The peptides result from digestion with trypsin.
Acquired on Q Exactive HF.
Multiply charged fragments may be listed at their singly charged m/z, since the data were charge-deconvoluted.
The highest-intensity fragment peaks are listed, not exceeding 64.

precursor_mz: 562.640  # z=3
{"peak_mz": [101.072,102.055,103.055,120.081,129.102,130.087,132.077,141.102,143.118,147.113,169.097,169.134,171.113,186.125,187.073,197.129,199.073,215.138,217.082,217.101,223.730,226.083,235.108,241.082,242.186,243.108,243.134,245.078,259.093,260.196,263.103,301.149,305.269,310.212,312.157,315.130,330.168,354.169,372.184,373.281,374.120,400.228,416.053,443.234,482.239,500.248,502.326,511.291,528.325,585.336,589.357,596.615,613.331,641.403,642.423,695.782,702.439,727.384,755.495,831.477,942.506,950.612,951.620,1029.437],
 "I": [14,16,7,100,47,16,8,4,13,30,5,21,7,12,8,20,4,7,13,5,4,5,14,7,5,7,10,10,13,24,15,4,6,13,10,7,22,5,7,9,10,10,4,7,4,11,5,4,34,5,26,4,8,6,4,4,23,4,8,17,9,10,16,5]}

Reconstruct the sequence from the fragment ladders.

The precursor ion (m/z 562.640, charge 3+) has a neutral mass of 1684.898 Da.

y series from the C-terminal end, starting value H2O + H+ (19.018):
y1 147.113: +128.095 = K
y2 260.196: +113.083 = L/I
y3 373.281: +113.085 = L/I
y4 502.326: +129.045 = E
y5 589.357: +87.031 = S
y6 702.439: +113.082 = L/I
y7 831.477: +129.038 = E
MH+ exceeds the last y ion by 854.43, corresponding to an open gap

b ions in order from the N-terminus, measured from a proton (1.007):
b2 186.125: +185.118 = a gap, perhaps G + K
b3 301.149: +115.024 = D
b4 372.184: +71.035 = A
b5 443.234: +71.050 = A
b6 500.248: +57.014 = G
b7 613.331: +113.083 = L/I
b8 727.384: +114.053 = N

Between the cleavages of b 727.384 and y 831.477, by the precursor mass: 128.05 = Q

Combined: [gap 185.118]DAAGLNQELSELLK. These steps give only the mass of each gap. L is written for L/I.

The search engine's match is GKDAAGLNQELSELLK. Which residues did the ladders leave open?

185.118: GK, 185.116 by calculation
Whole peptide: calculated 1684.900 Da, measured 1684.898.

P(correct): 99%
Peak annotations:
m/z 147.113: y(1)
m/z 260.196: y(2)
m/z 373.281: y(3)
m/z 502.326: y(4)
m/z 589.357: y(5)
m/z 702.439: y(6)
m/z 831.477: y(7)
m/z 186.125: b(2)
m/z 301.149: b(3)
m/z 372.184: b(4)
m/z 443.234: b(5)
m/z 500.248: b(6)
m/z 613.331: b(7)
m/z 727.384: b(8)
m/z 129.102: y(1)-H2O
m/z 130.087: y(1)-NH3
m/z 242.186: y(2)-H2O
m/z 942.506: y(8)-NH3
m/z 585.336: y(10)-NH3^2+
m/z 169.097: b(2)-NH3
m/z 482.239: b(6)-H2O
m/z 312.157: int(ELS-H2O)
m/z 315.130: int(DAAG)
m/z 330.168: int(ELS)
m/z 101.072: imm Q
m/z 102.055: imm E